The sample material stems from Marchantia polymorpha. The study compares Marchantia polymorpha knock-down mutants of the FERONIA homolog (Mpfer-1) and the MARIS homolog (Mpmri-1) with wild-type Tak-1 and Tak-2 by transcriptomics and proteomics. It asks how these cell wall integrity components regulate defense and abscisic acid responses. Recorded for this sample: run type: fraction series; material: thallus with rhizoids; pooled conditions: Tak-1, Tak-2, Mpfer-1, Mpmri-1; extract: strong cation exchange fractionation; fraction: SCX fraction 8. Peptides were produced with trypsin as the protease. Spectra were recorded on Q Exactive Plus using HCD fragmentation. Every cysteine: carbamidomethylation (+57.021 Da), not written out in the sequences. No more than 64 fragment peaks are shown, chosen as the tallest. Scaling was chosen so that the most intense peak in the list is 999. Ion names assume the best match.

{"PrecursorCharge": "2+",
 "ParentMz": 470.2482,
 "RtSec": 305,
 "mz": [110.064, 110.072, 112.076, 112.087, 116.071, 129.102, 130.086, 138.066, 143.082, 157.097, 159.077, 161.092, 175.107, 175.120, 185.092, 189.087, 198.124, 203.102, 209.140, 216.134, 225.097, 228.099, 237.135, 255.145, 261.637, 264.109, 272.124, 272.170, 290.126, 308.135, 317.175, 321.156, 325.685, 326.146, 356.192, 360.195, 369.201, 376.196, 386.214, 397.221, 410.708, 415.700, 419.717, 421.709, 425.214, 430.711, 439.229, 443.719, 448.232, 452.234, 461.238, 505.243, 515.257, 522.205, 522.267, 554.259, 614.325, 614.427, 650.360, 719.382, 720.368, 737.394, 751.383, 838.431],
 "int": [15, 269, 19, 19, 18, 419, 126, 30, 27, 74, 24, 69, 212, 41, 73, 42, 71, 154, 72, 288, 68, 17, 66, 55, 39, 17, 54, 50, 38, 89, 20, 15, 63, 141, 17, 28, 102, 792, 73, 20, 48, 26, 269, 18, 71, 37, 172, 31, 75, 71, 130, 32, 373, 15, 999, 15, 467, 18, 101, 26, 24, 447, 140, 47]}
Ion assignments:
| m/z | ion |
|---|---|
| 175.120 | y1 |
| 425.214 | y3 |
| 522.267 | y4 |
| 261.637 | y4^2+ |
| 650.360 | y5 |
| 325.685 | y5^2+ |
| 737.394 | y6 |
| 369.201 | y6^2+ |
| 203.102 | b2 |
| 505.243 | y4-17 |
| 317.175 | y5-17^2+ |
| 719.382 | y6-18 |
| 720.368 | y6-17 |
| 360.195 | y6-18^2+ |
| 185.092 | b2-18 |
| 272.124 | b3-18 |
| 175.107 | a2 |
| 461.238 | p-18^2+ |
| 112.087 | R-17 immonium |
Likeliest peptide: TTSKPYSR
Certainty: 0.99
Modifications: none | Molecular formula: C40H66N12O14 | Monoisotopic mass: 938.4821 Da | Precursor error: -0.3 ppm | Explained intensity: 35% | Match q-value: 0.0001 | Measured neutral mass: 938.482 Da | Order taken from the database: Y6-S7